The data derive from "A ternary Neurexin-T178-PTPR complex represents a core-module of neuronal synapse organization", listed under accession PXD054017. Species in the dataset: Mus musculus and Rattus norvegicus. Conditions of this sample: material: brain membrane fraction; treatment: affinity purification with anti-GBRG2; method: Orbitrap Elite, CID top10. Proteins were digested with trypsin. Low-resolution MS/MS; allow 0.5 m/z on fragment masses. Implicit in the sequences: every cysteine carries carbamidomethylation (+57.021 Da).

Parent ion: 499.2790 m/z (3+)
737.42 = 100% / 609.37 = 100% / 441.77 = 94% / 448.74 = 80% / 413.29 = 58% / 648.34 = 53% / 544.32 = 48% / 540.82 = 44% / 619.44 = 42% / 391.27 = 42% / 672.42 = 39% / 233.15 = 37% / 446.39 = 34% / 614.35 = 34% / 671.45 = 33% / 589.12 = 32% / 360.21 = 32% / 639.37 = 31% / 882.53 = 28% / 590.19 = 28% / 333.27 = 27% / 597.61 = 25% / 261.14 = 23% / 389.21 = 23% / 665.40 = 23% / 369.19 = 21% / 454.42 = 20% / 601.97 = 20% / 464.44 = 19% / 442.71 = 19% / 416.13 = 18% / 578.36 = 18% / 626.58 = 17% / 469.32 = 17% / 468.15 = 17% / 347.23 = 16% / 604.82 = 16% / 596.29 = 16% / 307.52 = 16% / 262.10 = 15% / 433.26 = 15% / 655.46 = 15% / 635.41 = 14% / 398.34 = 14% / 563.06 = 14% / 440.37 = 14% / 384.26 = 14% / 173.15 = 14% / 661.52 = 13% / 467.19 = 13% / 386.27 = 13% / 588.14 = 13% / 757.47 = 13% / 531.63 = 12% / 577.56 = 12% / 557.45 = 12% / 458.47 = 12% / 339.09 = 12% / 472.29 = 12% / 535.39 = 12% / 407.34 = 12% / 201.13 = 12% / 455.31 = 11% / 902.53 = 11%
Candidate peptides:
#1 SLTNPTPIQQQLR, probability 0.99
Chemical formula: C64H110N20O21 | Bond coverage: 6 of 12 | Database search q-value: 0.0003 | Precursor neutral mass: 1494.815 Da | Residues whose order the peaks leave open: S1-L2, T3-T6, P7-I8
Labelled peaks: y7^2 441.77, y11^2 648.34, y4 544.32, y9^2 or b10^2 540.82, y5 672.42, b6 614.35, y7 882.53, b4 or y3 416.13, b11^2 604.82, y3-18 or b4-18 398.34, a2 173.15, b12^2 661.52, b2 201.13